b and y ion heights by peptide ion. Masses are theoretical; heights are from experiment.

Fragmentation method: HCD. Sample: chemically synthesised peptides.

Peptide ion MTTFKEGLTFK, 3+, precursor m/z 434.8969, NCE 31
mz=147.113; int=53; annotation=y1
mz=233.095; int=18; annotation=b2
mz=294.181; int=44; annotation=y2
mz=395.229; int=35; annotation=y3
mz=411.740; int=45; annotation=y7++
mz=485.274; int=59; annotation=y8++
mz=508.313; int=4; annotation=y4
mz=535.798; int=74; annotation=y9++
mz=565.334; int=53; annotation=y5
mz=586.322; int=82; annotation=y10++
mz=694.377; int=100; annotation=y6
mz=822.472; int=89; annotation=y7
mz=969.540; int=46; annotation=y8

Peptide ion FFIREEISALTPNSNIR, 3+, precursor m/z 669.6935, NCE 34
mz=175.119; int=11; annotation=y1
mz=288.203; int=2; annotation=y2
mz=295.144; int=4; annotation=b2
mz=350.690; int=25; annotation=y6++
mz=401.214; int=6; annotation=y7++
mz=411.711; int=3; annotation=b6++
mz=489.278; int=8; annotation=y4
mz=511.769; int=2; annotation=b8++
mz=547.287; int=2; annotation=b9++
mz=564.329; int=1; annotation=b4
mz=603.321; int=19; annotation=y5
mz=654.353; int=3; annotation=b11++
mz=693.372; int=2; annotation=b5
mz=700.374; int=100; annotation=y6
mz=800.426; int=2; annotation=y14++
mz=801.421; int=27; annotation=y7
mz=822.414; int=15; annotation=b6
mz=856.968; int=2; annotation=y15++
mz=914.505; int=9; annotation=y8
mz=930.502; int=2; annotation=y16++
mz=935.499; int=8; annotation=b7
mz=985.543; int=3; annotation=y9
mz=1022.531; int=10; annotation=b8
mz=1072.575; int=2; annotation=y10
mz=1093.568; int=35; annotation=b9
mz=1206.652; int=10; annotation=b10
mz=1307.699; int=3; annotation=b11

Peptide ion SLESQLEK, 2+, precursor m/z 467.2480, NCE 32
mz=147.113; int=9; annotation=y1
mz=201.123; int=38; annotation=b2
mz=259.153; int=1; annotation=y4++
mz=276.155; int=15; annotation=y2
mz=330.166; int=3; annotation=b3
mz=389.239; int=17; annotation=y3
mz=423.732; int=1; annotation=y7++
mz=517.298; int=5; annotation=y4
mz=604.330; int=42; annotation=y5
mz=733.373; int=100; annotation=y6
mz=846.457; int=3; annotation=y7

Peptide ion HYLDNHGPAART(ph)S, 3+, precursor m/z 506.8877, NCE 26
mz=106.050; int=4; annotation=y1
mz=301.130; int=38; annotation=b2
mz=341.650; int=17; annotation=y6++
mz=370.160; int=14; annotation=y7++
mz=390.675; int=70; annotation=b6++
mz=414.214; int=7; annotation=b3
mz=419.186; int=100; annotation=b7++
mz=438.690; int=12; annotation=y8++
mz=495.711; int=36; annotation=y9++
mz=503.230; int=5; annotation=b9++
mz=514.202; int=8; annotation=y4
mz=529.241; int=36; annotation=b4
mz=553.225; int=8; annotation=y10++
mz=609.767; int=38; annotation=y11++
mz=643.283; int=54; annotation=b5
mz=682.292; int=75; annotation=y6
mz=691.298; int=52; annotation=y12++
mz=739.313; int=66; annotation=y7
mz=780.342; int=9; annotation=b6
mz=837.364; int=9; annotation=b7

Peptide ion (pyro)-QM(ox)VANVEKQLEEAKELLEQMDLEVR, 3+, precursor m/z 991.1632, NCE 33
mz=175.119; int=22; annotation=y1
mz=259.075; int=45; annotation=b2
mz=274.187; int=44; annotation=y2
mz=358.143; int=63; annotation=b3
mz=403.230; int=9; annotation=y3
mz=429.180; int=34; annotation=b4
mz=516.314; int=52; annotation=y4
mz=543.223; int=26; annotation=b5
mz=570.790; int=4; annotation=b10++
mz=631.341; int=23; annotation=y5
mz=642.292; int=45; annotation=b6
mz=751.898; int=16; annotation=y12++
mz=762.381; int=40; annotation=y6
mz=771.334; int=9; annotation=b7
mz=787.416; int=13; annotation=y13++
mz=851.938; int=4; annotation=y14++
mz=863.919; int=30; annotation=b15++
mz=890.440; int=60; annotation=y7
mz=916.459; int=11; annotation=y15++
mz=920.461; int=14; annotation=b16++
mz=973.001; int=8; annotation=y16++
mz=1019.483; int=100; annotation=y8
mz=1027.488; int=13; annotation=b9
mz=1037.030; int=12; annotation=y17++
mz=1041.525; int=6; annotation=b18++
mz=1101.078; int=20; annotation=y18++
mz=1132.567; int=82; annotation=y9
mz=1140.572; int=8; annotation=b10
mz=1165.599; int=22; annotation=y19++
mz=1215.133; int=12; annotation=y20++
mz=1228.588; int=4; annotation=b21++
mz=1245.651; int=55; annotation=y10
mz=1269.614; int=9; annotation=b11
mz=1272.155; int=11; annotation=y21++
mz=1307.673; int=6; annotation=y22++
mz=1374.693; int=53; annotation=y11
mz=1398.657; int=6; annotation=b12
mz=1469.694; int=12; annotation=b13
mz=1502.788; int=12; annotation=y12
mz=1573.825; int=6; annotation=y13
mz=1702.868; int=4; annotation=y14

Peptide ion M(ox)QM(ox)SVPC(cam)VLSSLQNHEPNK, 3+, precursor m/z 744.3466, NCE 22
mz=276.101; int=14; annotation=b2
mz=609.237; int=14; annotation=b5
mz=738.353; int=43; annotation=y6
mz=811.901; int=100; annotation=y14++
mz=904.952; int=29; annotation=y16++
mz=978.469; int=43; annotation=y17++

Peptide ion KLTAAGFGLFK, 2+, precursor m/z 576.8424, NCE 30
mz=147.113; int=18; annotation=y1
mz=242.186; int=21; annotation=b2
mz=294.181; int=21; annotation=y2
mz=343.234; int=6; annotation=b3
mz=407.265; int=3; annotation=y3
mz=414.271; int=4; annotation=b4
mz=464.287; int=10; annotation=y4
mz=485.308; int=4; annotation=b5
mz=611.355; int=4; annotation=y5
mz=668.377; int=19; annotation=y6
mz=739.414; int=24; annotation=y7
mz=746.420; int=5; annotation=b8
mz=810.451; int=26; annotation=y8
mz=859.504; int=14; annotation=b9
mz=911.499; int=100; annotation=y9
mz=1024.583; int=39; annotation=y10

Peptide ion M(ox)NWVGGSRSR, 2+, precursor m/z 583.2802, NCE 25
mz=175.119; int=40; annotation=y1
mz=262.086; int=67; annotation=b2
mz=262.151; int=24; annotation=y2
mz=359.701; int=12; annotation=y7++
mz=448.165; int=73; annotation=b3
mz=452.741; int=42; annotation=y8++
mz=547.233; int=33; annotation=b4
mz=562.306; int=12; annotation=y5
mz=619.327; int=100; annotation=y6
mz=718.395; int=42; annotation=y7
mz=904.409; int=13; annotation=b8
mz=991.441; int=24; annotation=b9

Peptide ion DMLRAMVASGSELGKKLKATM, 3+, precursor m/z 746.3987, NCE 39
mz=150.058; int=85; annotation=y1
mz=247.075; int=27; annotation=b2
mz=251.106; int=75; annotation=y2
mz=294.152; int=7; annotation=b5++
mz=359.672; int=10; annotation=b6++
mz=360.159; int=7; annotation=b3
mz=409.207; int=17; annotation=b7++
mz=438.770; int=8; annotation=y8++
mz=444.725; int=14; annotation=b8++
mz=450.238; int=37; annotation=y4
mz=495.312; int=21; annotation=y9++
mz=516.260; int=22; annotation=b4
mz=560.268; int=6; annotation=b11++
mz=563.322; int=18; annotation=y5
mz=587.297; int=29; annotation=b5
mz=691.417; int=27; annotation=y6
mz=718.337; int=98; annotation=b6
mz=817.406; int=100; annotation=b7
mz=837.937; int=19; annotation=b16++
mz=861.468; int=12; annotation=y17++
mz=876.534; int=29; annotation=y8
mz=888.443; int=75; annotation=b8
mz=894.479; int=17; annotation=b17++
mz=975.475; int=33; annotation=b9
mz=989.618; int=7; annotation=y9
mz=994.045; int=10; annotation=b19++
mz=1032.496; int=42; annotation=b10
mz=1119.529; int=26; annotation=b11
mz=1248.571; int=55; annotation=b12
mz=1361.655; int=10; annotation=b13

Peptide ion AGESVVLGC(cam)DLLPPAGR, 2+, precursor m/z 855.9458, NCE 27
mz=175.119; int=1; annotation=y1
mz=232.140; int=5; annotation=y2
mz=258.108; int=3; annotation=b3
mz=345.140; int=3; annotation=b4
mz=400.230; int=5; annotation=y4
mz=444.209; int=6; annotation=b5
mz=497.283; int=100; annotation=y5
mz=543.277; int=7; annotation=b6
mz=610.367; int=8; annotation=y6
mz=656.361; int=4; annotation=b7
mz=713.383; int=1; annotation=b8
mz=723.451; int=4; annotation=y7
mz=838.478; int=5; annotation=y8
mz=988.440; int=3; annotation=b10
mz=998.509; int=9; annotation=y9
mz=1055.530; int=49; annotation=y10
mz=1101.525; int=6; annotation=b11
mz=1168.614; int=34; annotation=y11
mz=1214.609; int=8; annotation=b12
mz=1267.683; int=24; annotation=y12
mz=1366.751; int=1; annotation=y13

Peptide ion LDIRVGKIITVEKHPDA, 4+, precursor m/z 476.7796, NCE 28
mz=205.082; int=2; annotation=y2
mz=229.118; int=10; annotation=b2
mz=302.135; int=30; annotation=y3
mz=348.669; int=1; annotation=y6++
mz=370.573; int=2; annotation=b10+++
mz=374.877; int=1; annotation=y10+++
mz=391.748; int=5; annotation=b7++
mz=398.203; int=2; annotation=y7++
mz=439.194; int=3; annotation=y4
mz=448.290; int=7; annotation=b8++
mz=448.727; int=5; annotation=y8++
mz=498.303; int=2; annotation=b4
mz=504.832; int=3; annotation=b9++
mz=505.269; int=7; annotation=y9++
mz=521.639; int=3; annotation=y14+++
mz=534.995; int=14; annotation=b14+++
mz=555.356; int=6; annotation=b10++
mz=559.333; int=49; annotation=y15+++
mz=561.811; int=5; annotation=y10++
mz=567.289; int=6; annotation=y5
mz=597.676; int=100; annotation=y16+++
mz=605.688; int=5; annotation=b16+++
mz=654.393; int=3; annotation=b6
mz=669.411; int=7; annotation=b12++
mz=696.331; int=11; annotation=y6
mz=733.459; int=3; annotation=b13++
mz=782.488; int=8; annotation=b7
mz=795.400; int=6; annotation=y7
mz=895.572; int=3; annotation=b8
mz=896.447; int=7; annotation=y8
mz=1009.531; int=1; annotation=y9

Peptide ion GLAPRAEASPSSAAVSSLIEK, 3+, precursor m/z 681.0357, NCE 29
mz=147.113; int=13; annotation=y1
mz=171.113; int=6; annotation=b2
mz=242.150; int=3; annotation=b3
mz=276.155; int=17; annotation=y2
mz=389.239; int=11; annotation=y3
mz=427.230; int=8; annotation=b9++
mz=475.756; int=9; annotation=b10++
mz=502.324; int=6; annotation=y4
mz=519.272; int=11; annotation=b11++
mz=562.788; int=12; annotation=b12++
mz=594.827; int=18; annotation=y12++
mz=598.307; int=18; annotation=b13++
mz=633.826; int=15; annotation=b14++
mz=676.388; int=89; annotation=y6
mz=683.360; int=4; annotation=b15++
mz=775.456; int=71; annotation=y7
mz=846.493; int=73; annotation=y8
mz=853.453; int=100; annotation=b9
mz=883.476; int=7; annotation=b19++
mz=917.530; int=16; annotation=y9
mz=1004.562; int=17; annotation=y10
mz=1037.537; int=10; annotation=b11
mz=1091.594; int=15; annotation=y11
mz=1124.569; int=11; annotation=b12
mz=1188.647; int=5; annotation=y12
mz=1195.607; int=6; annotation=b13
mz=1266.644; int=8; annotation=b14

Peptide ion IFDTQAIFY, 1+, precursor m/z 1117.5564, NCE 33
mz=261.160; int=35; annotation=b2
mz=329.150; int=13; annotation=y2
mz=376.187; int=38; annotation=b3
mz=477.234; int=28; annotation=b4
mz=605.293; int=28; annotation=b5
mz=676.330; int=100; annotation=b6
mz=789.414; int=12; annotation=b7

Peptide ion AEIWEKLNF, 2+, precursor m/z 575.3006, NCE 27
mz=166.086; int=20; annotation=y1
mz=201.087; int=98; annotation=b2
mz=280.129; int=9; annotation=y2
mz=314.171; int=23; annotation=b3
mz=393.213; int=4; annotation=y3
mz=418.719; int=7; annotation=y6++
mz=475.261; int=35; annotation=y7++
mz=492.761; int=2; annotation=b8++
mz=500.250; int=8; annotation=b4
mz=521.308; int=22; annotation=y4
mz=629.293; int=6; annotation=b5
mz=650.351; int=53; annotation=y5
mz=757.388; int=2; annotation=b6
mz=836.430; int=100; annotation=y6
mz=870.472; int=11; annotation=b7
mz=949.514; int=34; annotation=y7
mz=984.515; int=10; annotation=b8